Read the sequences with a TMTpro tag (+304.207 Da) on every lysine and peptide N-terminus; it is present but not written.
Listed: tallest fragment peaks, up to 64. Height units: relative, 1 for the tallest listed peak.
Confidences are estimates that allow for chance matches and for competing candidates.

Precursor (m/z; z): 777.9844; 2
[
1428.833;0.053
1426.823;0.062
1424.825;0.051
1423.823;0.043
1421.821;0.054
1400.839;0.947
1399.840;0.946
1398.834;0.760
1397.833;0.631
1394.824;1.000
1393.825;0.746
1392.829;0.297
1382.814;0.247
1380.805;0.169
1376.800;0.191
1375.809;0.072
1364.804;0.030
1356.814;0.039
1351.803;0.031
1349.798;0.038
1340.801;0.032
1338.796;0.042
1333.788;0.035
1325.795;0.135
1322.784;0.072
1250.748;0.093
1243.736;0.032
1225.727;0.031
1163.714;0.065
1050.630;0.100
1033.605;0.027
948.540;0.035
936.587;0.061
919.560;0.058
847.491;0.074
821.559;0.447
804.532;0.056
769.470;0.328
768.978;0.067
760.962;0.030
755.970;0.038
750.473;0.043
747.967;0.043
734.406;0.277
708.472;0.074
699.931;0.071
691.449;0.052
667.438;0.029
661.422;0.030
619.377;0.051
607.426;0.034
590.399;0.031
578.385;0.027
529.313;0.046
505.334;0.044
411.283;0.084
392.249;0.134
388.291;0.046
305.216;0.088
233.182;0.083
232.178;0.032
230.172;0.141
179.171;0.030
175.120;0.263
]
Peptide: SLNDITKR (confidence 0.99)
Mods: only the fixed ones
Backbone bonds with an ion: 7 of 7
Protein match: ATP synthase peripheral stalk subunit OSCP, mitochondrial (Atp5po, Q9DB20)
Taxon: Mus musculus
Precursor neutral mass: 1553.954 Da
Annotated peaks: 175.12 -> y1+ | 305.22 -> tag ion | 392.25 -> b1+ | 411.28 -> y4++ | 505.33 -> b2+ | 590.40 -> y2-NH3+ | 607.43 -> y2+ | 619.38 -> b3+ | 691.45 -> y3-NH3+ | 708.47 -> y3+ | 734.41 -> b4+ | 768.98 -> prec-H2O++ | 769.47 -> prec-NH3++ | 804.53 -> y4-NH3+ | 821.56 -> y4+ | 847.49 -> b5+ | 919.56 -> y5-NH3+ | 936.59 -> y5+ | 948.54 -> b6+ | 1033.61 -> y6-NH3+ | 1050.63 -> y6+ | 1163.71 -> y7+

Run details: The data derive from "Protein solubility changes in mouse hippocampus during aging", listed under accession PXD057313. The sample was obtained from Mus musculus. Sample conditions: run type: fraction series; material: hippocampus; fraction: 9. Proteins were subjected to digestion with trypsin. The mass spectrometer used was Orbitrap Exploris 480, with HCD as the fragmentation method.